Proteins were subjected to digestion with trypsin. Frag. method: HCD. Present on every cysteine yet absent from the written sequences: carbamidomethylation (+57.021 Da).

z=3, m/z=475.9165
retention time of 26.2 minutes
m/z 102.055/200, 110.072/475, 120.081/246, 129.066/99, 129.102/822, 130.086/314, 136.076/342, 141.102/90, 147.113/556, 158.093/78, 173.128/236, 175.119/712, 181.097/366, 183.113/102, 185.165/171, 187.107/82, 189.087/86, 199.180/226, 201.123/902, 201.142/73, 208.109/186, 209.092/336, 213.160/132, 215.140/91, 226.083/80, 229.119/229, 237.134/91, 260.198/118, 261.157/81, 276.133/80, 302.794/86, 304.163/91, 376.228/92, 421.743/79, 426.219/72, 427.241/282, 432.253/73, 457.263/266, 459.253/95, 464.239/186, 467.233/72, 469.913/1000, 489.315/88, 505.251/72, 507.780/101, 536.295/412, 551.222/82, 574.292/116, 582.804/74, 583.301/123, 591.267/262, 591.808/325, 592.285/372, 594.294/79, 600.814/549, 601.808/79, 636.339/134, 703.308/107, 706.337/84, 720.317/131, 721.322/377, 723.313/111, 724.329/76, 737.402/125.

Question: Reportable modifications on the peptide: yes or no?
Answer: No, none.

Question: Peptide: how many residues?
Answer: Its length is 12 residues.

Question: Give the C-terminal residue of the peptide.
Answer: The residue is arginine (R).

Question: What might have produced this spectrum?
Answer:
- QPEGTALNHFRR 0.99

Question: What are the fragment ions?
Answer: 175.119 y1, 421.743 y6(2+), 457.263 y7(2+), 507.780 y8(2+), 536.295 y9(2+), 600.814 y10(2+), 158.093 y1-17, 591.808 y10-18(2+), 208.109 b2-18, 209.092 b2-17, 469.913 parent-18(3+), 102.055 E immonium, 110.072 H immonium, 120.081 F immonium

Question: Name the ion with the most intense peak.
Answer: The peak at m/z 469.913 is the ion parent-18(3+), which here means the whole peptide after loss of water.

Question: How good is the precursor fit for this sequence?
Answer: The computed m/z is 475.9164; the error is therefore +0.3 ppm.

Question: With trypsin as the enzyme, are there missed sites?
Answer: It contains 1, located after R11.

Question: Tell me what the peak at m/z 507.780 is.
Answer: m/z 507.780 = y8(2+); the last 8 residues (TALNHFRR), charge 2+.